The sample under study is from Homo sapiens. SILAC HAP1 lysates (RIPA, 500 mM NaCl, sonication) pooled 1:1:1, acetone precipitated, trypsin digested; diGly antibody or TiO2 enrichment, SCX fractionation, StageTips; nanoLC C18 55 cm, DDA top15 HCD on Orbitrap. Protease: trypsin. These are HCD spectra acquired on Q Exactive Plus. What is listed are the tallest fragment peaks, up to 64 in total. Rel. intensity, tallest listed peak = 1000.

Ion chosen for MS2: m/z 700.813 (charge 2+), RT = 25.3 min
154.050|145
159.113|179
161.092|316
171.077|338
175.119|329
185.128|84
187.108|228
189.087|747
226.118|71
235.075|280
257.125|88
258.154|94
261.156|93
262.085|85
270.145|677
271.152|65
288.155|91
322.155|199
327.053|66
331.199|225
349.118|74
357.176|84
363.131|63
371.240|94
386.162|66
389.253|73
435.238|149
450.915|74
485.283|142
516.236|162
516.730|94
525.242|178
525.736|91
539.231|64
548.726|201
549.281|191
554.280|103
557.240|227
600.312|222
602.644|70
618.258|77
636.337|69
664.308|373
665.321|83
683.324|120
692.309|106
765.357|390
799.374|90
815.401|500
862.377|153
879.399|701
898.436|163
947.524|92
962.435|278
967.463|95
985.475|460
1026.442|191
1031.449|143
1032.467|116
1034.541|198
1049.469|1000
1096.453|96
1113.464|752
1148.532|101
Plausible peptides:
1. TSVSM(+15.99)NTDNLM(+15.99)R: 99%
Theoretical neutral mass: 1399.6072 Da; Cleavages seen: 10 of 11; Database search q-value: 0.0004; Protein match: DNA-directed RNA polymerase I subunit RPA2 (POLR1B, Q9H9Y6); Organism: Homo sapiens; Neutral mass: 1399.611 Da
Fragment ions:
y1 175.119
y2 322.155
y3 435.238
y4 549.281
y5 664.308
y6 765.357
y7 879.399
y8 1026.442
y9 1113.464
y9²⁺ 557.240
b2 189.087
b3 288.155
y2-CH4SO 258.154
y3-CH4SO 371.240
y4-CH4SO 485.283
y5-CH4SO 600.312
y7-CH4SO 815.401
y7-NH3 862.377
y8-CH4SO 962.435
y9-CH4SO 1049.469
y9-CH4SO²⁺ 525.242
y9-NH3²⁺ 548.726
y10-CH4SO 1148.532
b2-H2O 171.077
b3-H2O 270.145
b4-H2O 357.176
b6-H2O 618.258
a2 161.092
int SV-CO 159.113
int SV 187.108
int SM(+15.99) 235.075
int M(+15.99)N 262.085
int SM(+15.99)N 349.118
int M(+15.99)NT 363.131